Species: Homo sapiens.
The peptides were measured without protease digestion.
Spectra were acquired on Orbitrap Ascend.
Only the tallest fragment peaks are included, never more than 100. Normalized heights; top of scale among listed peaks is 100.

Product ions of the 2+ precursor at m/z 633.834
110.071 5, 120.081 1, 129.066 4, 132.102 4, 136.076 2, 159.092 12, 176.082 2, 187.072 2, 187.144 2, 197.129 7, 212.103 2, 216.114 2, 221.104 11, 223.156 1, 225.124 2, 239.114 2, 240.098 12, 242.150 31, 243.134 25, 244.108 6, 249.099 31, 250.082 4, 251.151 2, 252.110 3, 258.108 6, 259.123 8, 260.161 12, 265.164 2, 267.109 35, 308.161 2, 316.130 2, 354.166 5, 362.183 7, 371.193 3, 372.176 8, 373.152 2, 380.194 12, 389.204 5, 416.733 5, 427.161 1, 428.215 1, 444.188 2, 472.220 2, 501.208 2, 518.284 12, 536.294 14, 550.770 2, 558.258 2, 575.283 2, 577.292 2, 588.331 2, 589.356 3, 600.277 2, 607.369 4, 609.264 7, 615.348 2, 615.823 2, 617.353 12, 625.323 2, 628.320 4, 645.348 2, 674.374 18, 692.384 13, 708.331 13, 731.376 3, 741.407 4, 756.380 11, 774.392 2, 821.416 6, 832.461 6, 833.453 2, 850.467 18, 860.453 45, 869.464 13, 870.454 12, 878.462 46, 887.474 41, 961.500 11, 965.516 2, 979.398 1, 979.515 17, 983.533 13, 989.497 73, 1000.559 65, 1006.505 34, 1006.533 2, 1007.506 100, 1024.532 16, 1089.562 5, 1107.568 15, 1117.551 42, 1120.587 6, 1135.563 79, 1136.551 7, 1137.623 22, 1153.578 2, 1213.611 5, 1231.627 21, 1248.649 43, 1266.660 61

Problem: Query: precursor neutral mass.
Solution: (m/z − 1.00728) × 2 = 1265.653 Da.

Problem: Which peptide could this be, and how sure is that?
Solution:
1. EHIRVGWEQL [0.99]

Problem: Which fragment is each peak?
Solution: 110.071 [imm H], 132.102 [y1], 159.092 [imm W], 216.114 [int(GW-CO)], 223.156 [int(HI-CO)], 239.114 [a2], 240.098 [int(EQ-H2O)], 242.150 [y2-H2O], 243.134 [y2-NH3], 244.108 [int(GW)], 249.099 [b2-H2O], 251.151 [int(HI)], 258.108 [int(EQ)], 260.161 [y2], 267.109 [b2], 316.130 [int(WE)], 362.183 [b3-H2O], 371.193 [y3-H2O], 372.176 [y3-NH3], 373.152 [int(GWE)], 380.194 [b3], 389.204 [y3], 444.188 [int(WEQ)], 472.220 [int(VGWE)], 501.208 [int(GWEQ)], 518.284 [b4-H2O], 536.294 [b4], 558.258 [y4-NH3], 575.283 [y4], 617.353 [b5-H2O], 625.323 [p-NH3++], 674.374 [b6-H2O], 692.384 [b6], 731.376 [y6], 850.467 [a7], 860.453 [b7-H2O], 869.464 [y7-H2O], 870.454 [y7-NH3], 878.462 [b7], 887.474 [y7], 979.515 [a8], 983.533 [y8-NH3], 989.497 [b8-H2O], 1000.559 [y8], 1007.506 [b8], 1107.568 [a9], 1117.551 [b9-H2O], 1120.587 [y9-NH3], 1135.563 [b9], 1137.623 [y9], 1266.660 [p]

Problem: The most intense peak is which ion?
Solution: The ion at m/z 1007.506 is b8, corresponding to the first 8 residues (EHIRVGWE), charge 1+.

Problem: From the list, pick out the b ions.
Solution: b2, b3, b4, b6, b7, b8 and b9.

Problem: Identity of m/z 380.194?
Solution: The peak at m/z 380.194 is b3: the first 3 residues (EHI), charge 1+.

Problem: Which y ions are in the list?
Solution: y1, y2, y3, y4, y6, y7, y8 and y9.